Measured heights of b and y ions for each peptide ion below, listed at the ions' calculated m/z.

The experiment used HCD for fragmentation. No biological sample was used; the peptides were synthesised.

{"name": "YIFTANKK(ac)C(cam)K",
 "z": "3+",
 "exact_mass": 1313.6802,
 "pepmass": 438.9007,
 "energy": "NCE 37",
 "mz": [147.113, 277.155, 303.176, 307.143, 360.197, 395.716, 424.223, 446.239, 477.249, 519.774, 605.344, 719.387, 790.424, 891.472],
 "intensity": [0.23, 0.13, 0.05, 0.46, 0.20, 0.44, 0.05, 0.45, 1.00, 0.27, 0.41, 0.65, 0.79, 0.43],
 "ion": ["y1", "b2", "y4++", "y2", "y5++", "y6++", "b3", "y7++", "y3", "y8++", "y4", "y5", "y6", "y7"]}

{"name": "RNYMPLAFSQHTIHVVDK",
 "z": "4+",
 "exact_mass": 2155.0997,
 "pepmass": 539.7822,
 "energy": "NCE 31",
 "mz": [147.113, 262.140, 271.151, 283.131, 299.171, 331.658, 361.208, 434.215, 437.567, 460.277, 474.767, 482.903, 531.291, 540.768, 565.255, 582.312, 597.336, 655.846, 662.308, 691.365, 710.420, 723.851, 747.907, 775.392, 796.433, 811.467, 846.429, 948.526, 1163.617],
 "intensity": [0.21, 0.22, 0.08, 0.03, 0.03, 0.04, 0.16, 0.81, 0.04, 0.10, 0.05, 0.03, 0.15, 0.12, 1.00, 0.20, 0.11, 0.25, 0.10, 0.41, 0.04, 0.04, 0.14, 0.21, 0.22, 0.11, 0.12, 0.09, 0.04],
 "ion": ["y1", "y2", "b2", "b4++", "y5++", "b5++", "y3", "b3", "y11+++", "y4", "y8++", "b12+++", "y14+++", "b9++", "b4", "y10++", "y5", "y11++", "b5", "y12++", "y6", "b12++", "y13++", "b6", "y14++", "y7", "b7", "y8", "y10"]}

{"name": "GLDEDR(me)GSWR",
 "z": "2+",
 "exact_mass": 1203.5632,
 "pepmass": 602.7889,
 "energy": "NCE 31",
 "mz": [171.113, 175.119, 286.140, 338.188, 361.198, 395.701, 415.182, 448.230, 460.223, 505.252, 517.736, 530.209, 574.278, 700.326, 757.348, 844.380, 1030.459],
 "intensity": [0.10, 0.28, 0.15, 0.95, 0.05, 0.38, 0.03, 0.03, 1.00, 0.22, 0.12, 0.01, 0.05, 0.05, 0.02, 0.10, 0.17],
 "ion": ["b2", "y1", "b3", "y5++", "y2", "y6++", "b4", "y3", "y7++", "y4", "y8++", "b5", "y9++", "b6", "b7", "b8", "b9"]}